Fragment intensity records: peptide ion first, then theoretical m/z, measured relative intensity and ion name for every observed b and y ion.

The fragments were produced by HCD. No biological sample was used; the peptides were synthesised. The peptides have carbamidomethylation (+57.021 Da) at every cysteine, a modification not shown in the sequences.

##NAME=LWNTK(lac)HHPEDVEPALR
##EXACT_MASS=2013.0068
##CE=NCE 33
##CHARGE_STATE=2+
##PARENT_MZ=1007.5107
mz,I(rel),Ion
175.119,14.6,y1
300.171,6.7,b2
414.214,2.2,b3
456.293,42.7,y4
515.261,4.1,b4
684.404,22.5,y6
715.377,3.7,b5
750.384,3.9,y12^2+
779.868,3.3,b12^2+
799.431,5.9,y7
800.908,3.7,y13^2+
852.436,20.5,b6
857.929,6.0,y14^2+
950.969,3.2,y15^2+
989.495,21.8,b7
1025.526,100.0,y9
1162.585,46.0,y10
1299.644,19.2,y11
1330.617,4.6,b10
1558.729,6.5,b12
//

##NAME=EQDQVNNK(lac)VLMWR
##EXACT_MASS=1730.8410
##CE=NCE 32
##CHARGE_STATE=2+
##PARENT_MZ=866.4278
mz,I(rel),Ion
175.119,100.0,y1
258.108,54.5,b2
361.198,81.0,y2
373.135,21.0,b3
452.757,5.1,y6^2+
492.239,96.3,y3
501.194,14.2,b4
564.270,9.0,b9^2+
600.262,6.9,b5
605.323,80.7,y4
680.364,13.3,y10^2+
686.332,4.1,b11^2+
704.391,52.6,y5
737.877,7.0,y11^2+
828.348,8.4,b7
904.507,33.3,y6
1018.550,31.8,y7
1028.464,3.9,b8
1127.533,3.3,b9
1132.593,86.1,y8
1231.662,33.7,y9
1359.720,17.0,y10
1371.657,1.6,b11
1474.747,29.0,y11
//

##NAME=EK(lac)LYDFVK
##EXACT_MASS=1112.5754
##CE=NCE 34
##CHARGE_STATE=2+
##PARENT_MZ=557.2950
mz,I(rel),Ion
147.113,51.2,y1
246.181,16.7,y2
330.166,24.0,b2
393.250,32.5,y3
492.774,4.4,y7^2+
508.277,36.5,y4
671.340,85.8,y5
721.340,3.9,b5
784.424,100.0,y6
//

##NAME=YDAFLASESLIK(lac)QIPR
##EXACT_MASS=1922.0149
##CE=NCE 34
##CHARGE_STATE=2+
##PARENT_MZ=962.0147
mz,I(rel),Ion
175.119,22.8,y1
272.172,48.6,y2
279.098,55.7,b2
350.135,73.8,b3
385.256,13.9,y3
497.203,8.4,b4
513.314,17.9,y4
713.430,35.6,y5
826.515,24.4,y6
939.599,18.0,y7
1026.631,40.9,y8
1155.673,29.2,y9
1242.705,81.9,y10
1313.742,100.0,y11
1426.826,35.7,y12
1573.895,7.2,y13
//

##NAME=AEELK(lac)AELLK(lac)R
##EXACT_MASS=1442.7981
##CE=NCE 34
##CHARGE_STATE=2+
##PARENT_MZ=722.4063
mz,I(rel),Ion
175.119,58.7,y1
201.087,45.1,b2
330.130,31.5,b3
375.235,17.7,y2
443.214,6.7,b4
488.319,13.2,y3
501.303,2.6,y7^2+
601.403,20.3,y4
643.330,3.7,b5
686.888,2.8,y10^2+
730.446,33.9,y5
801.483,100.0,y6
1001.599,54.1,y7
1114.683,22.2,y8
1243.726,16.2,y9
//

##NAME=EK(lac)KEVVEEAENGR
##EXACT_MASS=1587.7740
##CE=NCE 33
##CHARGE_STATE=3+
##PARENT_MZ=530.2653
mz,I(rel),Ion
175.119,8.8,y1
232.140,14.9,y2
238.117,1.1,y4^2+
273.635,5.5,y5^2+
294.155,0.3,b4^2+
330.166,12.6,b2
338.156,0.6,y6^2+
343.690,4.1,b5^2+
346.183,51.2,y3
393.224,1.6,b6^2+
452.212,0.6,y8^2+
457.745,1.5,b7^2+
458.261,7.5,b3
475.226,62.5,y4
546.263,100.0,y5
587.304,13.8,b4
675.306,87.9,y6
679.328,0.3,b11^2+
686.372,30.8,b5
730.373,0.4,y12^2+
785.440,11.5,b6
804.348,95.4,y7
903.417,11.5,y8
914.483,6.0,b7
1002.485,0.7,y9
1043.526,1.8,b8
1114.563,0.6,b9
//

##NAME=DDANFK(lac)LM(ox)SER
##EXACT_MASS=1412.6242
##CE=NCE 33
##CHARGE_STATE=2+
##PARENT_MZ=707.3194
mz,I(rel),Ion
175.119,37.8,y1
231.061,74.3,b2
302.098,30.9,b3
304.162,11.9,y2
391.194,52.5,y3
416.141,17.6,b4
426.218,3.8,y6^2+
499.752,11.6,y7^2+
538.229,47.3,y4
563.210,24.9,b5
651.313,100.0,y5
851.429,74.1,y6
998.498,47.7,y7
1112.541,21.5,y8
1183.578,3.9,y9
//

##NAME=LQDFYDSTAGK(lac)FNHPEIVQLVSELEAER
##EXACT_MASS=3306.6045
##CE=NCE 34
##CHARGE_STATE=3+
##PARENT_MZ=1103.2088
mz,I(rel),Ion
175.119,23.3,y1
242.150,51.2,b2
304.162,3.0,y2
357.177,64.2,b3
375.199,15.5,y3
504.241,16.1,y4
504.245,16.1,b4
617.325,13.7,y5
746.368,6.1,y6
806.433,4.2,y14^2+
833.400,31.2,y7
874.963,7.7,y15^2+
897.410,3.0,b15^2+
931.984,3.7,y16^2+
932.468,26.8,y8
1005.518,7.4,y17^2+
1045.552,17.8,y9
1105.576,4.5,y18^2+
1134.087,17.6,y19^2+
1169.605,17.2,y20^2+
1173.611,21.3,y10
1220.129,9.6,y21^2+
1263.645,20.0,y22^2+
1272.679,26.9,y11
1321.159,22.7,y23^2+
1385.763,11.0,y12
1402.691,20.2,y24^2+
1402.693,20.2,b24^2+
1476.225,7.4,y25^2+
1514.806,8.4,y13
1533.738,16.7,y26^2+
1611.859,100.0,y14
1748.918,9.8,y15
1862.961,5.6,y16
//

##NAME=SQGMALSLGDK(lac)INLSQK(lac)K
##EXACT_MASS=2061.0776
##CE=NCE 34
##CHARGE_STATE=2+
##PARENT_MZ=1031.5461
mz,I(rel),Ion
147.113,37.6,y1
216.098,43.7,b2
273.119,100.0,b3
347.229,66.5,y2
404.160,12.3,b4
475.287,15.3,y3
562.320,80.9,y4
675.404,41.3,y5
789.446,81.3,y6
902.531,33.4,y7
1102.647,23.4,y8
1217.674,13.6,y9
1274.695,93.1,y10
1387.779,41.2,y11
1474.811,62.0,y12
1587.895,20.9,y13
//

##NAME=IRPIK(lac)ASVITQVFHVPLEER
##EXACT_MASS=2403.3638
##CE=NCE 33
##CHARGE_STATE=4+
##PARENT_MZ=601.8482
mz,I(rel),Ion
175.119,12.3,y1
270.192,14.6,b2
304.162,22.4,y2
322.174,5.4,y5^2+
340.726,33.8,b5^2+
367.245,1.2,b3
376.245,21.1,b6^2+
419.761,12.3,b7^2+
433.204,2.4,y3
440.238,4.6,y7^2+
460.285,10.5,b12^3+
469.295,3.6,b8^2+
480.329,21.5,b4
513.772,5.7,y8^2+
546.288,2.1,y4
563.306,4.8,y9^2+
627.336,10.1,y10^2+
643.341,100.0,y5
677.859,49.9,y11^2+
680.445,23.0,b5
734.401,40.7,y12^2+
742.409,33.1,y6
751.482,23.6,b6
783.936,9.9,y13^2+
827.452,12.9,y14^2+
838.515,27.3,b7
862.970,6.3,y15^2+
879.468,45.0,y7
937.583,27.7,b8
963.028,1.6,y16^2+
1026.537,52.6,y8
1050.667,2.6,b9
1125.605,18.9,y9
1253.664,8.1,y10
1354.711,7.9,y11
//